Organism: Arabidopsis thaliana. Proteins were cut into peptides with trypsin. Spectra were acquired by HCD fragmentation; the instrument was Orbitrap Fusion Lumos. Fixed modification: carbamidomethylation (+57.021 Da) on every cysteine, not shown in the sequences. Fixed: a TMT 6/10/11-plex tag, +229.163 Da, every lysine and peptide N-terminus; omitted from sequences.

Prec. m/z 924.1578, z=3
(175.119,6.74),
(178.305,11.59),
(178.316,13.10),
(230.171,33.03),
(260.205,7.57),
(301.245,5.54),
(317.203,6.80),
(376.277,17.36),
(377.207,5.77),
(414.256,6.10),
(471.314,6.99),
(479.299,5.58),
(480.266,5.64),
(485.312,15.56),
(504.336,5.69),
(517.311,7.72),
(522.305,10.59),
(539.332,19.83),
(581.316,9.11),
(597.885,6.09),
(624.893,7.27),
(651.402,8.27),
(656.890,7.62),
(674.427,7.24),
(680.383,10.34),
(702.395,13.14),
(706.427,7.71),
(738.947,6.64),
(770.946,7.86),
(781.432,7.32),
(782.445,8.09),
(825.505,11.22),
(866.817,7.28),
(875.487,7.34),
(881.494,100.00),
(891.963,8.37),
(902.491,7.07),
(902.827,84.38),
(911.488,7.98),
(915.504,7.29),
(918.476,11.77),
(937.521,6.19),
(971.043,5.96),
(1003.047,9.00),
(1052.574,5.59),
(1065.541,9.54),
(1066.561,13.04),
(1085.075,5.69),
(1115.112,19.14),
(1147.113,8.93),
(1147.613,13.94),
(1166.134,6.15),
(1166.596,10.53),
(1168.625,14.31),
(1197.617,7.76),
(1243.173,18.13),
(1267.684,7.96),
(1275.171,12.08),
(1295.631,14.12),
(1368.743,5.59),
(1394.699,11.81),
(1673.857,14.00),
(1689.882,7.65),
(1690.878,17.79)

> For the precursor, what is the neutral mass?
The calculation (m/z − 1.00728) × 3 returns 2769.452 Da.

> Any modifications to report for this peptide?
Yes. Modification list: oxidation on M1 and oxidation on M7.

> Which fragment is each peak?
parent-CH4SO^3 = 902.827, intact tag = 230.171, y5 = 539.332, y18-CH4SO^2 = 1115.112, y11 = 1295.631, y15-CH4SO = 1673.857, y18^2 iso1 = 1147.613, y6 = 702.395, y12 = 1394.699, y8 = 918.476, y5-NH3 = 522.305, y10 = 1166.596, b8-NH3^2 = 680.383, y9 = 1065.541, y18^2 = 1147.113, b5^2 = 517.311, y1 = 175.119, b2-CH4SO = 414.256, b1 = 377.207

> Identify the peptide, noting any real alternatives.
#1 M(ox)TPTKPM(ox)VVETFSEYPPLGR - very high, 99%

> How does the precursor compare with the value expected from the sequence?
The m/z should be 924.1568 in theory, so the error is +1.0 ppm.